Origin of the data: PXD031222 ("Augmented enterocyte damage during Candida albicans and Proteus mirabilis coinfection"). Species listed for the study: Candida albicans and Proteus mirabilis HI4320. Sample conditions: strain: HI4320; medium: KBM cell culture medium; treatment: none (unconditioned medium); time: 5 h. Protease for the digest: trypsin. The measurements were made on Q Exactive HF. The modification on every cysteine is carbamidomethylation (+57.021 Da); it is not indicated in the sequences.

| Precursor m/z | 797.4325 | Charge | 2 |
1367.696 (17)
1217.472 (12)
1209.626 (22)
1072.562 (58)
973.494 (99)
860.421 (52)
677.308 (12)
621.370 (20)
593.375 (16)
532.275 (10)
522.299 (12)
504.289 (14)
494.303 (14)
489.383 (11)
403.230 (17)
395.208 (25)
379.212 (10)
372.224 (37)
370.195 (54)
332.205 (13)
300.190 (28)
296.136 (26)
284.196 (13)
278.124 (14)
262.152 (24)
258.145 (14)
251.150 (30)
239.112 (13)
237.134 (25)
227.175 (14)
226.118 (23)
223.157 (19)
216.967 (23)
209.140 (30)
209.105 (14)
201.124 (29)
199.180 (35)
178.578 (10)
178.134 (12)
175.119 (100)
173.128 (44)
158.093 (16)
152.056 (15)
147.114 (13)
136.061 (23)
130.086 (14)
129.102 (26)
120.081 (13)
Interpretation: LIGTHVIAQEELDR (prob. 99%)
Modified residues: none; Monoisotopic mass: 1592.8522 Da; Explained intensity: 53%; Cleavages seen: 9 of 13; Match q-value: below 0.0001; Protein match: Macrolide-specific efflux protein (macA, B4EV79); Protein's organism: Proteus mirabilis; Order taken from the database: A8-E10, L12-D13
Assignments:
175.119 → y1
403.230 → y3
532.275 → y4
860.421 → y7
973.494 → y8
1072.562 → y9
1209.626 → y10
1367.696 → y12
227.175 → b2
284.196 → b3
522.299 → b5
621.370 → b6
158.093 → y1-NH3
504.289 → b5-H2O
199.180 → a2
593.375 → a6
209.140 → internal HV-CO
237.134 → internal HV
239.112 → internal TH
278.124 → internal GTH-H2O
296.136 → internal GTH